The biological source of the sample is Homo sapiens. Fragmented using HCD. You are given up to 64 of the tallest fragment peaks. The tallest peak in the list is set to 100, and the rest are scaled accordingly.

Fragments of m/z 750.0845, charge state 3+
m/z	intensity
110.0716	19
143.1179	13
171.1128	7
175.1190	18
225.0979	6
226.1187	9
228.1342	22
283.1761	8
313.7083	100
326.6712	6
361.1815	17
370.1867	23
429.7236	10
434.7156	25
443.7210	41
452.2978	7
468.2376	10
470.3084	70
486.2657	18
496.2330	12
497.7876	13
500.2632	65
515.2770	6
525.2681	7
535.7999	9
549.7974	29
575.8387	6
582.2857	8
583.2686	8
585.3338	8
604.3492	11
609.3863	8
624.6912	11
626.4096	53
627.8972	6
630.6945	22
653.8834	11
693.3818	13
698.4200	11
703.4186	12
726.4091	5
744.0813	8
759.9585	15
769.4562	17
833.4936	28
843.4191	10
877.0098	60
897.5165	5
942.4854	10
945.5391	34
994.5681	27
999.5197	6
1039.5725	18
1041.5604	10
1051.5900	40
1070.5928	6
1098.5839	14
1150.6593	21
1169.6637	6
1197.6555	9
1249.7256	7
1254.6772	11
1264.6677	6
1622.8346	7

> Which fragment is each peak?
175.1190 (y1 +R) | 470.3084 (y4 +PVV) | 585.3338 (y5 +D) | 698.4200 (y6 +L) | 769.4562 (y7 +A) | 897.5165 (y8 +Q) | 994.5681 (y9 +P) | 497.7876 (y9^2) | 1051.5900 (y10 +G) | 1150.6593 (y11 +V) | 1249.7256 (y12 +V) | 515.2770 (b5) | 326.6712 (b6^2 +H) | 370.1867 (b7^2 +S) | 443.7210 (b8^2 +F) | 999.5197 (b9 +L) | 500.2632 (b9^2) | 1098.5839 (b10 +V) | 549.7974 (b10^2) | 1197.6555 (b11 +V) | 1254.6772 (b12 +G) | 452.2978 (y4-18) | 361.1815 (b7-18^2) | 434.7156 (b8-18^2) | 1070.5928 (a10) | 1169.6637 (a11) | 744.0813 (prec-18^3) | 143.1179 (AV-28 internal) | 171.1128 (AV internal) | 225.0979 (HS internal) | 226.1187 (PQ internal) | 228.1342 (AVG internal) | 525.2681 (PQALD internal) | 110.0716 (imm(H))

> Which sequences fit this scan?
RAVGMHSFLVVGPQALDPVVR (99%)

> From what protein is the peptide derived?
Haloacid dehalogenase-like hydrolase domain-containing protein 3 (HDHD3, Q9BSH5), residues 202 to 222.

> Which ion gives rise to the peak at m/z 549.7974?
The signal at m/z 549.7974 is annotated b10^2: the first 10 residues (RAVGMHSFLV), charge 2+.

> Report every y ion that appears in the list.
y1, y4, y5, y6, y7, y8, y9, y10, y11 and y12.